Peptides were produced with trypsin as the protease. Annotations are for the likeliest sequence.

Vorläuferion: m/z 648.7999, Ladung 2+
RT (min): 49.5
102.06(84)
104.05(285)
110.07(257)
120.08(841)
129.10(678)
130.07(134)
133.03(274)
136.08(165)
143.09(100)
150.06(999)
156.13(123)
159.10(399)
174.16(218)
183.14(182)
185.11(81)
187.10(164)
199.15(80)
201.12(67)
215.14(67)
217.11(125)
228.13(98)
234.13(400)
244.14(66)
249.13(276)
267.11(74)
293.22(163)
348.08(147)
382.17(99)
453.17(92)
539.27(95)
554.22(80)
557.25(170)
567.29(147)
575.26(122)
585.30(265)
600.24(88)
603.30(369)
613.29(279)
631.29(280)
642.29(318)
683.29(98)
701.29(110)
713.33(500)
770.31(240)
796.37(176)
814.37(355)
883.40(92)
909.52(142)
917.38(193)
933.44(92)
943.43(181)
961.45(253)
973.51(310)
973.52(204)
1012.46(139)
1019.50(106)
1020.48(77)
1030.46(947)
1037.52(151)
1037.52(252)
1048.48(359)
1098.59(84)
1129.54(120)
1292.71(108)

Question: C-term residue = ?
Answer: Methionine, i.e. M.

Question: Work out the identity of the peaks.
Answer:
150.06	y1
642.29	b5
713.33	b6
814.37	b7
961.45	b8
1048.48	b9
796.37	b7-H2O
943.43	b8-H2O
1030.46	b9-H2O
1129.54	b10-H2O
1020.48	a9
453.17	int DEHA
102.06	imm E
104.05	imm M
110.07	imm H
120.08	imm F

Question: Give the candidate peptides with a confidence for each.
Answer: LFDEHATFSVM (near certain)

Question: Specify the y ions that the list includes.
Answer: y1.

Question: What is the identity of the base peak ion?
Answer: Ion y1 is the peak at m/z 150.06: the last residue (M), charge 1+.